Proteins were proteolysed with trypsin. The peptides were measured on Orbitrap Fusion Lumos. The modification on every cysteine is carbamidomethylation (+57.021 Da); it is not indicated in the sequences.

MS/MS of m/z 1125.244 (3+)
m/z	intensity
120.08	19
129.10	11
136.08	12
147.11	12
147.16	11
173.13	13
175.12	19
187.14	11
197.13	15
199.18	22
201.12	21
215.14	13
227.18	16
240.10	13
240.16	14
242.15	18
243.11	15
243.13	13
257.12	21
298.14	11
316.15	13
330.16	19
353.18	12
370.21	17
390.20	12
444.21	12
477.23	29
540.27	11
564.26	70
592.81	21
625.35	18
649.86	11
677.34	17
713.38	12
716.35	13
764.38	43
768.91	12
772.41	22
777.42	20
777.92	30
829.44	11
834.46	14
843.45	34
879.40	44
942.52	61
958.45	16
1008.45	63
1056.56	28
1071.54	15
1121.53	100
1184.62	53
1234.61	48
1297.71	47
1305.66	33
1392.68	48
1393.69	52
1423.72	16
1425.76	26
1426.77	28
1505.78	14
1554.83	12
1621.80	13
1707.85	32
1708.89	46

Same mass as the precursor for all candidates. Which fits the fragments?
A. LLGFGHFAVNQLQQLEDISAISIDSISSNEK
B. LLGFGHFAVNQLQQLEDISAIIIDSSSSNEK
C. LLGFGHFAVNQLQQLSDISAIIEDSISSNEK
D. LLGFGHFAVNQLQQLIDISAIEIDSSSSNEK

LLGFGHFAVNQLQQLSDISAIIEDSISSNEK, labeled C. Series b and y, matched ions: 21 for A, 18 for B, 25 for C and 17 for D.

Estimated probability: 0.99
Identified fragments: y_1 147.11, y_3 390.20, y_4 477.23, y_5 564.26, y_6 677.34, y_7 764.38, y_8 879.40, y_9 1008.45, y_10 1121.53, y_11 1234.61, y_12 1305.66, y_13 1392.68, y_14 1505.78, b_2 227.18, b_6 625.35, b_7 772.41, b_8 843.45, b_9 942.52, b_10 1056.56, b_11 1184.62, b_11++ 592.81, b_12 1297.71, b_13 1425.76, b_13++ 713.38, b_14++ 777.42, y_1-H2O 129.10, y_30-H2O++ 1621.80, b_14-NH3++ 768.91, a_2 199.18, internal LS-CO 173.13, internal LS 201.12, internal IE-CO 215.14, internal QL 242.15, internal NQ 243.11, internal IE 243.13, internal QQ 257.12, internal LSD-H2O 298.14, internal LSD 316.15, internal QLQ 370.21, internal QLSD 444.21, imm F 120.08, b_14++ iso1 777.92, y_13 iso1 1393.69, b_13 iso1 1426.77